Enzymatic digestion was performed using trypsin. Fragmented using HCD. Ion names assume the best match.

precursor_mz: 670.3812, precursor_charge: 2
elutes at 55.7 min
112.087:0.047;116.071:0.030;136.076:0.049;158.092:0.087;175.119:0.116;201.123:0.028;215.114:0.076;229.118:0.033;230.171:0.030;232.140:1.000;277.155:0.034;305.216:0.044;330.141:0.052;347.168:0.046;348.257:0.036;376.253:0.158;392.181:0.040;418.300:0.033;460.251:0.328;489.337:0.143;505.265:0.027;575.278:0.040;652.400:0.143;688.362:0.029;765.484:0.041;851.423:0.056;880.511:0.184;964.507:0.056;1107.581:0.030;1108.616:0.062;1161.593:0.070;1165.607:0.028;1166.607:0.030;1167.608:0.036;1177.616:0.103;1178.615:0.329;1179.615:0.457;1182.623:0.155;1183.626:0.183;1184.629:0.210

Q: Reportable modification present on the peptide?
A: Yes. Modification entry: a TMTpro tag on the N-terminus.

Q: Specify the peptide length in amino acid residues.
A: Length: 9 residues.

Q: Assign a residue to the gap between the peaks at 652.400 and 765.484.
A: Subtraction gives 113.084, which matches the residue mass of leucine or isoleucine (L/I) (113.084).

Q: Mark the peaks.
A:
175.119: y1 +R
232.140: y2 +G
347.168: y3 +D
460.251: y4 +I
575.278: y5 +D
688.362: y6 +L
851.423: y7 +Y
964.507: y8 +I
376.253: b1 +[+304.2071]-A
489.337: b2 +I
652.400: b3 +Y
765.484: b4 +L
880.511: b5 +D
1108.616: b7 +ID
158.092: y1-NH3
215.114: y2-NH3
330.141: y3-NH3
348.257: a1
201.123: internal-LD-CO
229.118: internal-LD
277.155: internal-IY
392.181: internal-YLD
505.265: internal-IYLD
112.087: imm R-NH3
136.076: imm Y
305.216: cleaved tag

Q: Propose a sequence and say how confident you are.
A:
1. [+304.2071]-AIYLDIDGR 99%

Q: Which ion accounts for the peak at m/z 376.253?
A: The annotation at m/z 376.253 is b1, which stands for the first residue (A), charge 1+.

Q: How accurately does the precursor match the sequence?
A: The expected m/z is 670.3807, making the error +0.8 ppm.

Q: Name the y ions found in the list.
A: y1, y2, y3, y4, y5, y6, y7 and y8.